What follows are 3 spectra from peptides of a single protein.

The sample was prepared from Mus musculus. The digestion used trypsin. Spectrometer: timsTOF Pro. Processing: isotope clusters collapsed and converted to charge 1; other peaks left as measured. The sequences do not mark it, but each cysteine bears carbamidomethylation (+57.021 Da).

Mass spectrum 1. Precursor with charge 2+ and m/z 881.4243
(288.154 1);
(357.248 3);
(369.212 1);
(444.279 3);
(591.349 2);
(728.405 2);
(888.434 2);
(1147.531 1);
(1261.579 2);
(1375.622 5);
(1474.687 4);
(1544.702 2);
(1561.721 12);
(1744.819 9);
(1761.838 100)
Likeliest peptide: SISVNNCVCHFSPLK - high, 99%
Ions assigned:
b3	288.154
y3	357.248
b4-H2O	369.212
y4	444.279
y5	591.349
y6	728.405
y7	888.434
y9	1147.531
y10	1261.579
y11	1375.622
y12	1474.687
y13-NH3	1544.702
y13	1561.721
prec	1761.838

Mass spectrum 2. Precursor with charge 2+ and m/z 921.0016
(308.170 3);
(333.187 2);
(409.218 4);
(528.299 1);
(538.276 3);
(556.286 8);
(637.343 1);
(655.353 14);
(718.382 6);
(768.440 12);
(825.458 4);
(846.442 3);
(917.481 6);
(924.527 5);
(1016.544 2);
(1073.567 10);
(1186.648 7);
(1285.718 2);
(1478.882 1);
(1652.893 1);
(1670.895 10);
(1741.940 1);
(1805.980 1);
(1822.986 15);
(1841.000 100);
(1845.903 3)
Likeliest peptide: VAHTFVIGVAQGTQVTGR - high, 99%
Ions assigned:
b3	308.170
y3	333.187
b4	409.218
b5-H2O	538.276
b5	556.286
b6-H2O	637.343
b6	655.353
y7	718.382
b7	768.440
b8	825.458
y8	846.442
y9	917.481
b9	924.527
y10	1016.544
y11	1073.567
y12	1186.648
y13	1285.718
y16-H2O	1652.893
y16	1670.895
y17	1741.940
prec	1841.000

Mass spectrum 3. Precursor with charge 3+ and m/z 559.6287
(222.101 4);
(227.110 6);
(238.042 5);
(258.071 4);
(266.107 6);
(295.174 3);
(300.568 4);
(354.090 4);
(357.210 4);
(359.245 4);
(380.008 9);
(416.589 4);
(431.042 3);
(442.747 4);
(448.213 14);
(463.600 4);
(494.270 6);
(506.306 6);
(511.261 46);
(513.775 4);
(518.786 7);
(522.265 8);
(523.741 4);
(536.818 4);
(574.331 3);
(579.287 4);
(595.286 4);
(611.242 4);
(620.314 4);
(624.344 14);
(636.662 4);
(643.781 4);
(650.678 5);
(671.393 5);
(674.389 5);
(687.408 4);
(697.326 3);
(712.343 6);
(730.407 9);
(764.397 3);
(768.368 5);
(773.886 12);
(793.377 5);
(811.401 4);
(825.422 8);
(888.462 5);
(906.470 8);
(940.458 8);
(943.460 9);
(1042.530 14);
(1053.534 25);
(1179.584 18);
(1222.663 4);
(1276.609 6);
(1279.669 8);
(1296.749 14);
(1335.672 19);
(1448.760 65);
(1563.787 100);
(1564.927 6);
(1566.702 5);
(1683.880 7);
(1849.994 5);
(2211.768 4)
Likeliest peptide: IDLGVHVDGFIANVAH - high, 99%
Ions assigned:
y2	227.110
y5	511.261
y6	624.344
y15-NH3++	773.886
y8-NH3	811.401
b9-H2O	888.462
b9	906.470
y9	943.460
y10	1042.530
b10	1053.534
y11	1179.584
y13	1335.672
y14	1448.760
y15	1563.787

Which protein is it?
Proliferation-associated protein 2G4 (Pa2g4, P50580).

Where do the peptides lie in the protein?
SISVNNCVCHFSPLK (79-93), IDLGVHVDGFIANVAH (108-123), VAHTFVIGVAQGTQVTGR (121-138).

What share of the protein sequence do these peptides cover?
Sequence coverage is 12% (46 of 394 residues).